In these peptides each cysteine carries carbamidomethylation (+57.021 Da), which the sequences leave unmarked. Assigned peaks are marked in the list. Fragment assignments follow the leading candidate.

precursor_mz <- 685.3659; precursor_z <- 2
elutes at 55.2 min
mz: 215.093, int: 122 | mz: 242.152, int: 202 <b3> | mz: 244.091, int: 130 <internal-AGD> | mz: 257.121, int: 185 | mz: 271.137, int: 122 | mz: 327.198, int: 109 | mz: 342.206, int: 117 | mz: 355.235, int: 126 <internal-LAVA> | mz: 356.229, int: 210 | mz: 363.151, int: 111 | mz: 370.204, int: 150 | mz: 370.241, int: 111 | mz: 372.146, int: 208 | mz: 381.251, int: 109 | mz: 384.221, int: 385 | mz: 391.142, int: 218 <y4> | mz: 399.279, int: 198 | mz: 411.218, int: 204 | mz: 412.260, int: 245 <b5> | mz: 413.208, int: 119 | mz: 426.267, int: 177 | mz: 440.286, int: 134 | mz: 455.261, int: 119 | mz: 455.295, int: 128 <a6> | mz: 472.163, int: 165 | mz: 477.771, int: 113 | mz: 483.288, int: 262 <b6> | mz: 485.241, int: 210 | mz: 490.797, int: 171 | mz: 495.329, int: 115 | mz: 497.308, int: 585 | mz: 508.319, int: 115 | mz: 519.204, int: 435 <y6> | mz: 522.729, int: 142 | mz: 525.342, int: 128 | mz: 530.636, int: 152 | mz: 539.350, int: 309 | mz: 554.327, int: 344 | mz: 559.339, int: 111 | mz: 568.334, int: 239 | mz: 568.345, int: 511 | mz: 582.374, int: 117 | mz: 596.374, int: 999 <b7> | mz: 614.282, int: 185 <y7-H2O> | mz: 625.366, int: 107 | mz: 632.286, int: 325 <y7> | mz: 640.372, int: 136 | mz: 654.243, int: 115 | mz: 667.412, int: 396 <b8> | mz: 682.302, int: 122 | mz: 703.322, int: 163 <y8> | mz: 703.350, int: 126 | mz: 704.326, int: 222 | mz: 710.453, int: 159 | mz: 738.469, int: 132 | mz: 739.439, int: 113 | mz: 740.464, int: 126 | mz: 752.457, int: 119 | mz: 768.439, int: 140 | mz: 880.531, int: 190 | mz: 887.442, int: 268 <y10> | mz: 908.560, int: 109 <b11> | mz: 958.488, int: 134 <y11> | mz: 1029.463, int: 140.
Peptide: GLAVAALAALGAAGDE
How sure: very high, 99%
Mods: none
Monoisotopic mass: 1368.7249 Da
Mass error: -5.6 ppm
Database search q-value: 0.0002
From protein: Uncharacterized protein (CCNA_00519, A0A0H3C615)
Location: 244-259
Protein's organism: Caulobacter vibrioides
Observed mass: 1368.717 Da
Specificity: one end was not made by the enzyme
Residues whose order the peaks leave open: G1-A3, V4-A5, A13-E16

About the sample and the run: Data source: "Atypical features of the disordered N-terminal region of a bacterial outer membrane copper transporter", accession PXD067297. The sample under study is from Caulobacter vibrioides NA1000. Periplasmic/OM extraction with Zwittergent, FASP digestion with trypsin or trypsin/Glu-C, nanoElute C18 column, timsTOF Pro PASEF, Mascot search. Recorded for this sample: strain: NA1000; medium: PYE. The protease here was trypsin. The mass spectrometer used for acquisition was timsTOF Pro.